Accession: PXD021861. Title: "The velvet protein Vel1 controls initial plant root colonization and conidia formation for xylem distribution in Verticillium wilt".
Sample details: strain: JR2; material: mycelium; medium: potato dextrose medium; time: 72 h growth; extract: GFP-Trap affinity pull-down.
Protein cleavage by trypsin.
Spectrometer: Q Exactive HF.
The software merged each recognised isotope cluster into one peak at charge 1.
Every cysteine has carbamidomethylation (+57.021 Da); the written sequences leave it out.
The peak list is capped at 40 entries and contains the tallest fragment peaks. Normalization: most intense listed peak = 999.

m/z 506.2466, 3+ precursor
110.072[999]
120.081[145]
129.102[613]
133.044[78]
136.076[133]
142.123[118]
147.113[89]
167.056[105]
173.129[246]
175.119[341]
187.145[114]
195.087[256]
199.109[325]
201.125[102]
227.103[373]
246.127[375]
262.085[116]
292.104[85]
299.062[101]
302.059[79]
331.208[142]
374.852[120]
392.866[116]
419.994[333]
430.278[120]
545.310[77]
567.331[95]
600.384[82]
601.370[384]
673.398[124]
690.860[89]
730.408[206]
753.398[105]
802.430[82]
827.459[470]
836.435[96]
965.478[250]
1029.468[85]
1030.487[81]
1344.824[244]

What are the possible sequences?
#1 ITCLEM[Oxidation]GEHVGVR	99%

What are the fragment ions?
{"110.072": "Imm-H", "175.119": "y1", "965.478": "y9-CH4SO", "331.208": "y3", "430.278": "y4", "187.145": "a2", "753.398": "y7", "836.435": "y8-CH4SO", "567.331": "y5", "1029.468": "y9", "133.044": "Imm-C(cam)"}

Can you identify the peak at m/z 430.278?
The ion observed at m/z 430.278 is y4. It represents the last 4 residues (VGVR), charge 1+.

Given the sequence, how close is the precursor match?
Calculated m/z 506.2464 implies an error of +0.4 ppm.